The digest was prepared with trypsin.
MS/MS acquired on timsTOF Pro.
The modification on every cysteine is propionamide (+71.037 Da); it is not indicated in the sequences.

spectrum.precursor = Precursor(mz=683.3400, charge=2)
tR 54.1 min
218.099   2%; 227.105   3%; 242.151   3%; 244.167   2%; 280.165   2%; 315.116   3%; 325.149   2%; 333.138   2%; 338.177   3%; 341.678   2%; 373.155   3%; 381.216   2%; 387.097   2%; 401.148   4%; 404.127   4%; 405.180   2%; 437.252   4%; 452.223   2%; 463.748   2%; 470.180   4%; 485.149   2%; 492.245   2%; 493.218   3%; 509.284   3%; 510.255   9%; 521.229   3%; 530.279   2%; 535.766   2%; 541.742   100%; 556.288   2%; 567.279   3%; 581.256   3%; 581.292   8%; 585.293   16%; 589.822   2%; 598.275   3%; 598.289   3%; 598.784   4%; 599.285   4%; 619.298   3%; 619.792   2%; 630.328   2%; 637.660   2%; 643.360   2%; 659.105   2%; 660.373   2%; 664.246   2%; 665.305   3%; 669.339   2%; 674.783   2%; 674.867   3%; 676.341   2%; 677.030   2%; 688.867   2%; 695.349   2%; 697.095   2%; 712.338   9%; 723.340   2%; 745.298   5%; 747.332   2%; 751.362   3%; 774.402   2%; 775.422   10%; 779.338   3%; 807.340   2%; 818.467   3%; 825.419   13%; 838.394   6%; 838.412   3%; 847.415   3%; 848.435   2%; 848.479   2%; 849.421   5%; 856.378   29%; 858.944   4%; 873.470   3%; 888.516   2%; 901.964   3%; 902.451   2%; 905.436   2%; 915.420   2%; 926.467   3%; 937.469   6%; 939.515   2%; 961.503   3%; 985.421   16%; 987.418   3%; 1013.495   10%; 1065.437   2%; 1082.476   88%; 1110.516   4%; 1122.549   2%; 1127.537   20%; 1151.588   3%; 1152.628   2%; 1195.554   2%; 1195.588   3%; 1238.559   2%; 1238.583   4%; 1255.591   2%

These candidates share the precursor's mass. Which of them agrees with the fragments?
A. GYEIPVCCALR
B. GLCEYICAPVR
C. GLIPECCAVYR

Best fit: C

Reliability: 99%
What each peak is:
ion	m/z
int PE	227.105
y2	338.177
int PEC	401.148
y3	437.252
y7^2	493.218
y8^2	541.742
y9^2	598.289
y5-NH3	665.305
int PECCAV	745.298
y6	856.378
y7	985.421
y8-NH3	1065.437
y8	1082.476
y9	1195.554